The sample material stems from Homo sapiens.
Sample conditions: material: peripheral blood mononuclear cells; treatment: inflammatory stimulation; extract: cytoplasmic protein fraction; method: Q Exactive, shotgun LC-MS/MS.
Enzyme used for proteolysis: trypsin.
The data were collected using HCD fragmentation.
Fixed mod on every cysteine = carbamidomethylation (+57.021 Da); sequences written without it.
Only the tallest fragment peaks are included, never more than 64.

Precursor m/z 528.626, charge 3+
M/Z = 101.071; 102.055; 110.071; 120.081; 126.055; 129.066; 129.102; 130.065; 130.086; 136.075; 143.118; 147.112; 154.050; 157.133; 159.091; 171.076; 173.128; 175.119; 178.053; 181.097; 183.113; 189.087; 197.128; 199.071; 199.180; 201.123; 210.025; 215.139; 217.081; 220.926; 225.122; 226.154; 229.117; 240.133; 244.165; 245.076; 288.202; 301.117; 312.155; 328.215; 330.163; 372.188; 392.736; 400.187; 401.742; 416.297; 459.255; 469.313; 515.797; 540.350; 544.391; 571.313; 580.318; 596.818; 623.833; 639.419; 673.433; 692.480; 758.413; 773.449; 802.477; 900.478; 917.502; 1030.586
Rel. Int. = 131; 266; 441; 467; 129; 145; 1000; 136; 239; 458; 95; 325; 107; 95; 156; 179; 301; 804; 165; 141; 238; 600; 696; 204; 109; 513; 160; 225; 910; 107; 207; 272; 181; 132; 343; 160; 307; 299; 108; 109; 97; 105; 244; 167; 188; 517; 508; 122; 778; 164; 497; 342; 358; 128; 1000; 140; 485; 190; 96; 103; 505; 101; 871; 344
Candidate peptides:
#1 [-17.0265]-QLLSELDEEKKIR (99%)
Modifications: cyclisation to pyroglutamate on the N-terminus | Monoisotopic mass: 1582.8566 Da | Share of listed intensity explained: 64% | Protein's organism: Homo sapiens
Peak labels:
| m/z | ion |
|---|---|
| 175.119 | y1 +R |
| 288.202 | y2 +I |
| 416.297 | y3 +K |
| 544.391 | y4 +K |
| 673.433 | y5 +E |
| 802.477 | y6 +E |
| 401.742 | y6^2+ |
| 917.502 | y7 +D |
| 459.255 | y7^2+ |
| 1030.586 | y8 +L |
| 515.797 | y8^2+ |
| 580.318 | y9^2+ +E |
| 623.833 | y10^2+ +S |
| 225.122 | b2 +[-17.0265]-QL |
| 328.215 | y5-H2O^2+ |
| 392.736 | y6-H2O^2+ |
| 900.478 | y7-NH3 |
| 571.313 | y9-H2O^2+ |
| 197.128 | a2 |
| 173.128 | internal LS-CO |
| 183.113 | internal LS-H2O |
| 189.087 | internal SE-CO |
| 199.071 | internal SE-H2O |
| 201.123 | internal LS |
| 217.081 | internal SE |
| 229.117 | internal LD |
| 245.076 | internal DE |
| 312.155 | internal LSE-H2O |
| 330.163 | internal LSE |
| 101.071 | Q immonium |
| 102.055 | E immonium |